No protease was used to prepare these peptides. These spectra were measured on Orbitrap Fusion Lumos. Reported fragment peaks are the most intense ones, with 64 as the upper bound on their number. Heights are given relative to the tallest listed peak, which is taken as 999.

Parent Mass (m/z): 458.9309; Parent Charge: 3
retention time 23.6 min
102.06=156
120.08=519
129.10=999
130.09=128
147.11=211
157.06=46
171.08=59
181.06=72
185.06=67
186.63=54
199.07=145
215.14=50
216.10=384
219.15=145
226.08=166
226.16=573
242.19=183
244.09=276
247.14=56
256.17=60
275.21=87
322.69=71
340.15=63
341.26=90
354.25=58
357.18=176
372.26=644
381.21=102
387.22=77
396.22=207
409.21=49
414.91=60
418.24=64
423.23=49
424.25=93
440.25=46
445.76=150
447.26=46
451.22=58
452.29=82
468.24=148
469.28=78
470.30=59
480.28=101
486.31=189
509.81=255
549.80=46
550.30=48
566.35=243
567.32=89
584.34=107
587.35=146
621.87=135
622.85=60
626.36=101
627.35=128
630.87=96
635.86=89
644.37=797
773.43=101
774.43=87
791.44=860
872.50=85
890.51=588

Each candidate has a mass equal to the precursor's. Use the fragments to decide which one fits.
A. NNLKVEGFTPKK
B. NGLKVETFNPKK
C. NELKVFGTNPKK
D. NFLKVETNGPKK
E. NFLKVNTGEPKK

Answer: C (NELKVFGTNPKK). The counts of b and y ions that match are 5 for A, 6 for B, 18 for C, 8 for D and 6 for E.

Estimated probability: 99%
Fragment matches: imm E at 102.06 | imm F at 120.08 | y1-18 at 129.10 | y1-17 at 130.09 | y1 at 147.11 | y3^2 at 186.63 | a2 at 216.10 | internal VF-28 at 219.15 | b2-18 at 226.08 | internal PK at 226.16 | internal LK at 242.19 | b2 at 244.09 | internal VF at 247.14 | y2 at 275.21 | y6^2 at 322.69 | b3-17 at 340.15 | internal LKV at 341.26 | y3-18 at 354.25 | b3 at 357.18 | y3 at 372.26 | y7-18^2 at 387.22 | y7^2 at 396.22 | y8^2 at 445.76 | b4-17 at 468.24 | y4-17 at 469.28 | internal ELKV at 470.30 | y4 at 486.31 | y9^2 at 509.81 | y10^2 at 566.35 | b5-17 at 567.32 | b5 at 584.34 | y5 at 587.35 | y11-18^2 at 621.87 | y6-18 at 626.36 | y6-17 at 627.35 | y11^2 at 630.87 | y6 at 644.37 | y7-18 at 773.43 | y7 at 791.44 | y8-18 at 872.50 | y8 at 890.51